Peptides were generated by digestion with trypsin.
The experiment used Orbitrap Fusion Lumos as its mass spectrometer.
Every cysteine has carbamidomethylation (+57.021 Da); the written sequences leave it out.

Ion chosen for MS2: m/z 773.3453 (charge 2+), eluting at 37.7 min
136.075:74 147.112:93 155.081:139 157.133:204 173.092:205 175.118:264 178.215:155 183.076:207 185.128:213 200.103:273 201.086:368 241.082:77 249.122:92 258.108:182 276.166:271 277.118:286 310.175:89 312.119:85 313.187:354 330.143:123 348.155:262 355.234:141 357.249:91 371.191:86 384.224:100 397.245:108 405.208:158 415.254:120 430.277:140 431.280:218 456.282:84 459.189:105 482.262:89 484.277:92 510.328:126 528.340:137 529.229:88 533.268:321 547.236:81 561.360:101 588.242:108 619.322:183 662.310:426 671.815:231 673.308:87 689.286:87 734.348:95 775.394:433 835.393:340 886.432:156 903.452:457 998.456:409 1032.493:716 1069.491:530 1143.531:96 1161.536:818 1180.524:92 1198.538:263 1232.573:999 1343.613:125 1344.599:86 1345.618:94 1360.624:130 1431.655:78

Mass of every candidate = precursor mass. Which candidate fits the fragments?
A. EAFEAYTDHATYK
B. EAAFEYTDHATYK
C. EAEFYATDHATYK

EAFEAYTDHATYK, listed as A.

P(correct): 99%
Peak labels:
136.08: immonium Y
147.11: y(1)+
173.09: a(2)+
183.08: b(2)-H2O+
201.09: b(2)+
310.18: y(2)+
330.14: b(3)-H2O+
348.16: b(3)+
459.19: b(4)-H2O+
482.26: y(4)+
619.32: y(5)+
673.31: y(11)++
734.35: y(6)+
835.39: y(7)+
998.46: y(8)+
1069.49: y(9)+
1180.52: y(10)-H2O+
1198.54: y(10)+
1345.62: y(11)+
Likely interfering peptide: LAQAEEQLEQETR/2 at m/z 772.88, with y(1)+ 175.12, b(2)+ 185.13, y(2)+ 276.17, b(3)+ 313.19, b(4)+ 384.22, y(3)+ 405.21, y(4)+ 533.27, y(5)+ 662.31, y(6)+ 775.39, y(7)+ 903.45, y(8)+ 1032.49, y(9)+ 1161.54, y(10)+ 1232.57, y(11)+ 1360.62